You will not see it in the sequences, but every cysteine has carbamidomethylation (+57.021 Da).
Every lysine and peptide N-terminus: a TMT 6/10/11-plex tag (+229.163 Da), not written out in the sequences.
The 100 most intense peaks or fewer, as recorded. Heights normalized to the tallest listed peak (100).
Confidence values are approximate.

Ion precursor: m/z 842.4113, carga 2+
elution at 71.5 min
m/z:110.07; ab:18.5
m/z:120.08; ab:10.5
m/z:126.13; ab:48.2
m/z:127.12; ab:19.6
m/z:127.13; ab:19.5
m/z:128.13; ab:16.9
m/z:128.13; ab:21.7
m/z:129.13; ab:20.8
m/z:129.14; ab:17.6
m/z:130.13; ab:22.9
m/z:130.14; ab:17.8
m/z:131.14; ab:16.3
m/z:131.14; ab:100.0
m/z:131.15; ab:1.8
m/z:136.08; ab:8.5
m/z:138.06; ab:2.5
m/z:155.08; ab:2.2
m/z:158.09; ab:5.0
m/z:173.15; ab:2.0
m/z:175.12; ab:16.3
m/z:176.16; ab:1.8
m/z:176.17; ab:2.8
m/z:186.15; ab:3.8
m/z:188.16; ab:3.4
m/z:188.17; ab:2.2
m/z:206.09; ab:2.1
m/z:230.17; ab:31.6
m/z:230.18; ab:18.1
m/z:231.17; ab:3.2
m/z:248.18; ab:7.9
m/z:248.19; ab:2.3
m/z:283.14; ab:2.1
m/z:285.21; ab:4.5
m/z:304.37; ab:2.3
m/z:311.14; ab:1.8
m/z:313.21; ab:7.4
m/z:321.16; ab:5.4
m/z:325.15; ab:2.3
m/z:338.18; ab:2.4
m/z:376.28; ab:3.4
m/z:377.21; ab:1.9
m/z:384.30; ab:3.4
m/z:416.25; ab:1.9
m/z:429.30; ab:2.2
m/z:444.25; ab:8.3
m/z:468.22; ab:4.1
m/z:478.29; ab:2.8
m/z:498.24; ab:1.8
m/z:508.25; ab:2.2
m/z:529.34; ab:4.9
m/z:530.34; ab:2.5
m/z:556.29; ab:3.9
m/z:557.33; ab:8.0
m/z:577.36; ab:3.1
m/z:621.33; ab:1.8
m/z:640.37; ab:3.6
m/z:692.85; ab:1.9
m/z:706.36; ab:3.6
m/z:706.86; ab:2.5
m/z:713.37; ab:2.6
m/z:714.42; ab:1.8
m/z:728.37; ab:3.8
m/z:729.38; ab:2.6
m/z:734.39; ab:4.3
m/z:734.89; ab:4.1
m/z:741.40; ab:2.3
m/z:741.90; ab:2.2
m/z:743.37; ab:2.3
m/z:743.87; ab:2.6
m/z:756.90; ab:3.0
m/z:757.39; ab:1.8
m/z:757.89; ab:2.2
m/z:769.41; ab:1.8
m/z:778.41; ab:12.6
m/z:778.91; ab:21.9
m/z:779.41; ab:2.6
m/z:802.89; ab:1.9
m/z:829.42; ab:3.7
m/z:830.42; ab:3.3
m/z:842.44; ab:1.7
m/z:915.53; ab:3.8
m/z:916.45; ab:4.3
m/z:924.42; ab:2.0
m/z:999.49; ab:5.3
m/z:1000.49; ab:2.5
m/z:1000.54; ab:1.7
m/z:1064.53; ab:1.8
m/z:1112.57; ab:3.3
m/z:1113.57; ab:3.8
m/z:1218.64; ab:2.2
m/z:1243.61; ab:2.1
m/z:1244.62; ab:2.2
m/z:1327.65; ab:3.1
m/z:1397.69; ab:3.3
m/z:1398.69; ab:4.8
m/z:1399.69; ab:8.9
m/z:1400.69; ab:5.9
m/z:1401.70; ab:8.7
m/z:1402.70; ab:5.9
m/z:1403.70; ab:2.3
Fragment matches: 175.12: y1 +R; 338.18: y2 +Y; 556.29: y4 +AF; 728.37: y6 +AT; 829.42: y7 +T; 916.45: y8 +S; 377.21: b1 +M(ox); 508.25: b2 +M; 621.33: b3 +L; 158.09: y1-NH3; 321.16: y2-NH3; 468.22: y3-NH3; 999.49: y9-CH4SO; 1112.57: y10-CH4SO; 1243.61: y11-CH4SO; 444.25: b2-CH4SO; 557.33: b3-CH4SO; 1064.53: b8-CH4SO; 120.08: immonium F; 136.08: immonium Y; 230.17: cleaved tag; 126.13: reporter ion; 127.12: reporter ion; 127.13: reporter ion; 128.13: reporter ion; 128.13: reporter ion; 129.13: reporter ion; 129.14: reporter ion; 130.13: reporter ion; 130.14: reporter ion; 131.14: reporter ion; 131.14: reporter ion; 131.15: reporter ion; 231.17: cleaved tag iso1; 729.38: y6 iso1; 830.42: y7 iso1; 1000.49: y9-CH4SO iso1; 1113.57: y10-CH4SO iso1; 1244.62: y11-CH4SO iso1
Call: M(ox)MLM(ox)STATAFYR (prob. 0.95); else MM(ox)LM(ox)STATAFYR (prob. 0.05)
Modifications: oxidation on M1 and oxidation on M4
Mass error: +2.8 ppm
Matched intensity: 65%
Cleavages seen: 9 of 11
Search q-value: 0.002
Protein: Microsomal glutathione S-transferase 1 (MGST1, P10620)
Observed mass: 1682.808 Da

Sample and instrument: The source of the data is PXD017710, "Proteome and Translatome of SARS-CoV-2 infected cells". The sample is from Homo sapiens. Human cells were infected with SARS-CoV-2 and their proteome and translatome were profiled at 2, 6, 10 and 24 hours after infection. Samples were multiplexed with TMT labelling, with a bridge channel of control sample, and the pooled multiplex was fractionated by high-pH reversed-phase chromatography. The sample: run type: fraction series; material: cells; fraction: 8. The proteins had been digested by trypsin. Instrument used: Q Exactive HF. Fragmentation used: HCD.